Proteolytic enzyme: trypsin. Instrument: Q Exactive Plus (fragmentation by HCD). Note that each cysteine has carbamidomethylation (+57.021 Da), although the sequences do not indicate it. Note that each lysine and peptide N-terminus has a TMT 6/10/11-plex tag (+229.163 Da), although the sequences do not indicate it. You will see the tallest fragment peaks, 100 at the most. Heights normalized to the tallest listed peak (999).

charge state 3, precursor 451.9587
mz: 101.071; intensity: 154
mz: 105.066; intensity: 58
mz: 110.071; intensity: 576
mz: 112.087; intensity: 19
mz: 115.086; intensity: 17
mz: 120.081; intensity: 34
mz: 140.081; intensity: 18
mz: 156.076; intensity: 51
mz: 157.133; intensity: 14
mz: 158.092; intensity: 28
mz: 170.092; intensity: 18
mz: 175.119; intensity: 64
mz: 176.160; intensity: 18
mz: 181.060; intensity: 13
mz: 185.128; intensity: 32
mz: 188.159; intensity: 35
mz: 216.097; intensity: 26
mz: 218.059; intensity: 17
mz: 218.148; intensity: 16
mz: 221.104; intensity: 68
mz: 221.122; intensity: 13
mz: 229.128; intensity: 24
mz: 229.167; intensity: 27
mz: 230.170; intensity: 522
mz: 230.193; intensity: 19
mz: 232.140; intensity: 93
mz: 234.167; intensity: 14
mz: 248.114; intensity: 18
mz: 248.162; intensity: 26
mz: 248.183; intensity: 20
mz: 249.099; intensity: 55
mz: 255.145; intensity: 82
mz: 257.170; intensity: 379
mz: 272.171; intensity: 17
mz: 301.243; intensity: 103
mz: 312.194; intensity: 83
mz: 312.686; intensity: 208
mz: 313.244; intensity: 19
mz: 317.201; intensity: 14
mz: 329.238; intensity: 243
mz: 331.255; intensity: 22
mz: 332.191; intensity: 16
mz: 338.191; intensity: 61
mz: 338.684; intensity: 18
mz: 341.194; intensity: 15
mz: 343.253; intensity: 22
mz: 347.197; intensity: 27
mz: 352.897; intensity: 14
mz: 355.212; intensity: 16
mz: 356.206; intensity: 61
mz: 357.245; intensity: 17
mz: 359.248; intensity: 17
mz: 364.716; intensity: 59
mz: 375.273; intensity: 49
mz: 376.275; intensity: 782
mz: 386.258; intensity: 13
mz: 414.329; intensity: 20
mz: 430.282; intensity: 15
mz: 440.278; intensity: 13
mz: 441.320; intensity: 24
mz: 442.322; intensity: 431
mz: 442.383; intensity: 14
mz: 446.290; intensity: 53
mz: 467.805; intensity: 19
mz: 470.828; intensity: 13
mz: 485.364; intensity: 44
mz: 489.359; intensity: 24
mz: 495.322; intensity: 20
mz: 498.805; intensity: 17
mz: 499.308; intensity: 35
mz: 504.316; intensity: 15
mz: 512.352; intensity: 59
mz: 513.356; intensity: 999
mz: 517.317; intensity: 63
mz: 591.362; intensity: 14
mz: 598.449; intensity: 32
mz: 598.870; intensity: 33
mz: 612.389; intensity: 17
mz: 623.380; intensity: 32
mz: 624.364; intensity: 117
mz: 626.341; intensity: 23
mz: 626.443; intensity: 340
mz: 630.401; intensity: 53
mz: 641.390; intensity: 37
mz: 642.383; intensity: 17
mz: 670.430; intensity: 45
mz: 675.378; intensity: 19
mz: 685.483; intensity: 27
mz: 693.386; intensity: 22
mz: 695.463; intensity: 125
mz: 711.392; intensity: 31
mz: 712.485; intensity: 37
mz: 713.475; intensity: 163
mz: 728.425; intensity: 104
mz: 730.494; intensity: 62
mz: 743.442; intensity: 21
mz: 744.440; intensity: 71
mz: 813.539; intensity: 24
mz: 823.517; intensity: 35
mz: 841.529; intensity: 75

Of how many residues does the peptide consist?
It contains 8 residues.

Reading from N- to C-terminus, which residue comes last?
That is lysine (K).

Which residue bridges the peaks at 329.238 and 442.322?
The separation is 113.084, consistent with leucine or isoleucine (L/I) at residue mass 113.084.

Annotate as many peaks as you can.
101.071: immonium Q
110.071: immonium H
157.133: internal-LA-CO
185.128: internal-LA
216.097: internal-SQ
230.170: tag ion
257.170: y2++
301.243: a1
312.686: y3-NH3++
329.238: b1
356.206: y4-NH3++
359.248: y1-NH3
364.716: y4++
376.275: y1
414.329: a2
442.322: b2
485.364: a3
495.322: y2-H2O
504.316: y7-H2O++
513.356: b3
598.449: a4
623.380: y3-H2O
624.364: y3-NH3
626.443: b4
641.390: y3
685.483: a5
695.463: b5-H2O
711.392: y4-NH3
713.475: b5
728.425: y4
813.539: a6
823.517: b6-H2O
841.529: b6

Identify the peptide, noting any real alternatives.
VLALSQHK
ID confidence: 99%
Alternative assignments: none

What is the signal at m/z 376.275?
m/z 376.275 is assigned as y1, that is, the last residue (K), charge 1+.

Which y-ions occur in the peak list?
y1, y2, y3 and y4.

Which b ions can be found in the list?
b1, b2, b3, b4, b5 and b6.